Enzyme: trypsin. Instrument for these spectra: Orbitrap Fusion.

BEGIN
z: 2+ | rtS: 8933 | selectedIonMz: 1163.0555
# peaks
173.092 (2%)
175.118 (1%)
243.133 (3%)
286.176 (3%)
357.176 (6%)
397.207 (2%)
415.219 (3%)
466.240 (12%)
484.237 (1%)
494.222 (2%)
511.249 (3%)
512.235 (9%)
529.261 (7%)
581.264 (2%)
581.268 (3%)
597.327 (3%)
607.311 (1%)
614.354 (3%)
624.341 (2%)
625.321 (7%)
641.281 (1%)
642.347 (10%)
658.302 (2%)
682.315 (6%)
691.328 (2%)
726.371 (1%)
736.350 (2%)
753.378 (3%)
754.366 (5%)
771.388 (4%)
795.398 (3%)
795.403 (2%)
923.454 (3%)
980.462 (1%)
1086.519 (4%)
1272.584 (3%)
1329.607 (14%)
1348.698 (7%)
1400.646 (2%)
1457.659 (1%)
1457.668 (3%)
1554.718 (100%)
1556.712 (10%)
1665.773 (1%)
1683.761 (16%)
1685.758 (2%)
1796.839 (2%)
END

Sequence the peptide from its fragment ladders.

The precursor at m/z 1163.0555 with charge 2+ has a neutral mass of 2324.096 Da.

Reading from the C-terminal end, the y series starts at water plus a proton (19.018):
y1 175.118: +156.100 = R
y? 466.240: +291.122 = a gap consistent with Q + Y
y? 581.268: +115.028 = D
y? 682.315: +101.047 = T
y? 795.398: +113.083 = L/I
y? 923.454: +128.056 = Q
y? 1086.519: +163.065 = Y
y? 1272.584: +186.065 = a gap consistent with W, or A + D, or E + G
y? 1329.607: +57.023 = G
y? 1400.646: +71.039 = A
y? 1457.668: +57.022 = G
y? 1554.718: +97.050 = P
y? 1683.761: +129.043 = E
y? 1796.839: +113.078 = L/I
MH+ exceeds the last y ion by 528.26, corresponding to a gap, left open

Series: b; read from: N-terminus; start: a proton (1.007):
b2 173.092: +172.085 = a gap consistent with A + T
b3 286.176: +113.084 = L/I
b4 415.219: +129.043 = E
b5 529.261: +114.042 = N
b6 642.347: +113.086 = L/I
b7 771.388: +129.041 = E

These singly charged ions give only part of the sequence: [172.085 Da]LENLEPGAG[186.065 Da]YQLTD[291.122 Da]R. L stands for leucine or isoleucine, which have the same mass.

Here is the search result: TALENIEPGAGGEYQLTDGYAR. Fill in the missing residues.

TA weighs 172.085, for the gap of 172.085.
GE weighs 186.064, for the gap of 186.065.
GYA weighs 291.122, for the gap of 291.122.
Total: 2324.092 Da calculated, 2324.096 Da from the precursor.

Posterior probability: 99%
Peak annotations: 175.118 y1; 466.240 y4; 581.268 y5; 682.315 y6; 795.398 y7; 923.454 y8; 1086.519 y9; 1272.584 y11; 1329.607 y12; 1400.646 y13; 1457.668 y14; 1554.718 y15; 1683.761 y16; 1796.839 y17; 173.092 b2; 286.176 b3; 415.219 b4; 529.261 b5; 642.347 b6; 771.388 b7; 397.207 b4-18; 511.249 b5-18; 512.235 b5-17; 624.341 b6-18; 625.321 b6-17; 753.378 b7-18; 754.366 b7-17; 614.354 a6; 243.133 internal-LE; 357.176 internal-LEN